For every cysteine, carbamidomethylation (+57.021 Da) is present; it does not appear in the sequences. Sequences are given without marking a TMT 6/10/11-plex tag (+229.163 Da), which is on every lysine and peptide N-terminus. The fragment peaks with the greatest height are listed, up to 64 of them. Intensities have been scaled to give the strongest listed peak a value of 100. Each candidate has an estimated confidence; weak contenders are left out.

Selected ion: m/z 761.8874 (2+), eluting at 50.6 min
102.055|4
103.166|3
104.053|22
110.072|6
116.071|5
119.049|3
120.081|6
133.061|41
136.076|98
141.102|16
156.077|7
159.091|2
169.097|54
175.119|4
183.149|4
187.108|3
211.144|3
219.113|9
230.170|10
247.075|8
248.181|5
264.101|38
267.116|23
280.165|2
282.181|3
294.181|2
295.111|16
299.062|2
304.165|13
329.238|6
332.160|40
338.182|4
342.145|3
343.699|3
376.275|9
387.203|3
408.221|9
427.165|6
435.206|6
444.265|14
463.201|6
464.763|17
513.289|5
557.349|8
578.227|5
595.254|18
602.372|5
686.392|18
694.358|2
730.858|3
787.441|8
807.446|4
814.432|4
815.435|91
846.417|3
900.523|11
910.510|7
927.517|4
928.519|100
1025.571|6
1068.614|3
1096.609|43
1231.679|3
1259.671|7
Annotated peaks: y1 at 133.061, y2 at 264.101, y3 at 427.165, y5 at 595.254, b1 at 329.238, b2 at 444.265, b3 at 557.349, b4 at 686.392, b5 at 815.435, b6 at 928.519, b7 at 1025.571, b8 at 1096.609, b9 at 1259.671, y2-17 at 247.075, y5-17 at 578.227, b6-18 at 910.510, a5 at 787.441, a6 at 900.523, a8 at 1068.614, a9 at 1231.679, int(PA-28) at 141.102, int(PA) at 169.097, int(LP-28) at 183.149, int(LP) at 211.144, int(YM-28) at 267.116, int(LPA) at 282.181, int(YM) at 295.111, int(PAY) at 332.160, int(PAYM) at 463.201, immonium E at 102.055, immonium M at 104.053, immonium Y at 136.076, whole tag at 230.170
Proposed sequence: VDLEELPAYMN [very strong]
PTMs: only the fixed ones; Formula: C65[13C]4H108N13[15N]O22S; Calculated monoisotopic mass: 1521.7588 Da; Cleavages seen: 10 of 10; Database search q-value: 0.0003; Precursor neutral mass: 1521.760 Da; Order taken from the database: none

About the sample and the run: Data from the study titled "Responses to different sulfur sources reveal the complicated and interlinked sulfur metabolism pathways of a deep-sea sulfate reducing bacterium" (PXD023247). The sample was obtained from Oceanidesulfovibrio marinus. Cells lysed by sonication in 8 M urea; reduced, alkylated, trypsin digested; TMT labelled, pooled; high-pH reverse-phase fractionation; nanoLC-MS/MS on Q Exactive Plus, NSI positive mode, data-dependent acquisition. Recorded for this sample: run type: fraction series; strain: CS1; material: cells. Peptides were generated by digestion with trypsin. Instrument used: Q Exactive Plus. Fragmentation used: HCD.